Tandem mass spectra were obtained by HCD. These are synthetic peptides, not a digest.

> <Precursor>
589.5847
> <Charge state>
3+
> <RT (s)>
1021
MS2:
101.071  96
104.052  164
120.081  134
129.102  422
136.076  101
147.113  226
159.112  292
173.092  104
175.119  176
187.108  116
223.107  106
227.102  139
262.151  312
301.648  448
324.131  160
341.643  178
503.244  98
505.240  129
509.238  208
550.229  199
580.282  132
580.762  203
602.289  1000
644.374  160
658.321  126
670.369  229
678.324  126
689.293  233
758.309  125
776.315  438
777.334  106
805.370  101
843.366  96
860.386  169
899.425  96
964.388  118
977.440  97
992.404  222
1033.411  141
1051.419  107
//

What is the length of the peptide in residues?
A total of 16 residues.

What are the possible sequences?
EGHPEPEMGSNPQDSR
Certainty: very strong

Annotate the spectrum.
101.07 is Q immonium, 104.05 is M immonium, 175.12 is y1+, 227.10 is PE internal, 262.15 is y2+, 301.65 is y5++, 324.13 is b3+, 505.24 is y4+, 550.23 is b5+, 602.29 is y5+, 758.31 is b7-H2O+, 776.32 is b7+, 843.37 is y8-NH3+, 860.39 is y8+, 964.39 is b9+, 1033.41 is b10-H2O+, 1051.42 is b10+

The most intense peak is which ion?
m/z 602.289 is due to y5+, that is, the last 5 residues (PQDSR), charge 1+.

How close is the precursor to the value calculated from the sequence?
The error is -0.2 ppm relative to the theoretical m/z of 589.5848.